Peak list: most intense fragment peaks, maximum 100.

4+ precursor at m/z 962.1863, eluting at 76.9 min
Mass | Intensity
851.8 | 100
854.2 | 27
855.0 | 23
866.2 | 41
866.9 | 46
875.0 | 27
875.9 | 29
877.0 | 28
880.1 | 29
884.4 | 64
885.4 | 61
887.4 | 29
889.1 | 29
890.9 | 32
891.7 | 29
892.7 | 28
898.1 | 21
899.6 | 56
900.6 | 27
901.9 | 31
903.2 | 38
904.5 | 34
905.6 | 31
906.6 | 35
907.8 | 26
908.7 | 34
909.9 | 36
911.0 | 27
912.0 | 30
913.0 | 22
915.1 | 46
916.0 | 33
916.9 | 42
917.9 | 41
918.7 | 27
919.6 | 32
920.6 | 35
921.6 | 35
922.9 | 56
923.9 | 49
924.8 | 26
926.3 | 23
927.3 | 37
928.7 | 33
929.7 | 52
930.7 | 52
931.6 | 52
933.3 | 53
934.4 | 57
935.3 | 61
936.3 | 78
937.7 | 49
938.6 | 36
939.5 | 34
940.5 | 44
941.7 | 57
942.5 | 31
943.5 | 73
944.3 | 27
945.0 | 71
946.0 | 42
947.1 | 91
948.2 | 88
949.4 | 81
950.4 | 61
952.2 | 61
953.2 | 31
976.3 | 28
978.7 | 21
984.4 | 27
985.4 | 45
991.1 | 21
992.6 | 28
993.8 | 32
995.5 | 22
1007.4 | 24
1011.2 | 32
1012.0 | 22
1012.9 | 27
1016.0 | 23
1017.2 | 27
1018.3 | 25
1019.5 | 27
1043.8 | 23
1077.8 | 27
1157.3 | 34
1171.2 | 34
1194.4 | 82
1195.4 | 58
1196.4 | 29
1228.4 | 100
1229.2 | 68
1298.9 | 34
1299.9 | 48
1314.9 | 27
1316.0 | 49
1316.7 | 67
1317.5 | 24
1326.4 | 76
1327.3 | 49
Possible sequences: no confident match
Precursor neutral mass: 3844.716 Da

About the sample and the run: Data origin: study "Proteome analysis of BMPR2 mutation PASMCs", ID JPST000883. Species sampled: Mus musculus. Experimental condition: material: pulmonary artery smooth muscle cells; treatment: hypoxia. The protease used was trypsin. Tandem mass spectra were obtained on Orbitrap Fusion ETD. The fragment scans are low resolution (about ±0.5 m/z).